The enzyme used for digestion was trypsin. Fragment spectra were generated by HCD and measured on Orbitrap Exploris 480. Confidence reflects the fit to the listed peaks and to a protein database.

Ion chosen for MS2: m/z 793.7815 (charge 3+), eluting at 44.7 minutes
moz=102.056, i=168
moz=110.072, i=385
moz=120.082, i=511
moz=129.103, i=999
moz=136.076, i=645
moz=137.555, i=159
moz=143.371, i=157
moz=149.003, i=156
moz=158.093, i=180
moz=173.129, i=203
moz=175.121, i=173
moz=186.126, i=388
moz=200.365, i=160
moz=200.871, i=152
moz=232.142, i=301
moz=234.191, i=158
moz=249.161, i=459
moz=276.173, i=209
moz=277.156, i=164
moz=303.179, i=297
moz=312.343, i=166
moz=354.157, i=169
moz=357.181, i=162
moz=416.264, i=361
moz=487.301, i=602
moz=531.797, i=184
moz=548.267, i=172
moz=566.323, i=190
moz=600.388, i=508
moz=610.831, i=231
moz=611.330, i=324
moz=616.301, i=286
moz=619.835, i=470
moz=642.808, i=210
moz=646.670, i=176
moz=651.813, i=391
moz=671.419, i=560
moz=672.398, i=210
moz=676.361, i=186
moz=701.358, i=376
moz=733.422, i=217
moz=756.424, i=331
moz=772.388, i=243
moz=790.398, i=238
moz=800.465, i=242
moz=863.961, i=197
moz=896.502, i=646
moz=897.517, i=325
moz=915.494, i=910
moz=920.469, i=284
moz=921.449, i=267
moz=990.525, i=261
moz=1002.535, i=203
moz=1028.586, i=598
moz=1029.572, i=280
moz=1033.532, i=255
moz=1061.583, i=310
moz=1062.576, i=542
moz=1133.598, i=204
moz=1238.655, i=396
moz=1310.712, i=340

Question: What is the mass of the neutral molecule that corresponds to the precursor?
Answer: 2378.323 Da, calculated as (m/z − 1.00728) × 3.

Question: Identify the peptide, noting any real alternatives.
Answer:
* IGLVNHVYPSSALLDEALALAGR (0.99)

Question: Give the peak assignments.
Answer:
175.12: y1+ +R
232.14: y2+ +G
303.18: y3+ +A
416.26: y4+ +L
487.30: y5+ +A
600.39: y6+ +L
671.42: y7+ +A
800.47: y8+ +E
915.49: y9+ +D
1028.59: y10+ +L
1133.60: y22++
733.42: b7+
896.50: b8+ +Y
1238.66: b12+
619.84: b12++
676.36: b13++ +L
158.09: y1-NH3+
990.53: y19-NH3++
1062.58: b10-H2O+
531.80: b10-H2O++
610.83: b12-H2O++
102.06: immonium E
110.07: immonium H
136.08: immonium Y
611.33: b12-H2O++ isotope

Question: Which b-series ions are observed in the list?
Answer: b7, b8, b12 and b13.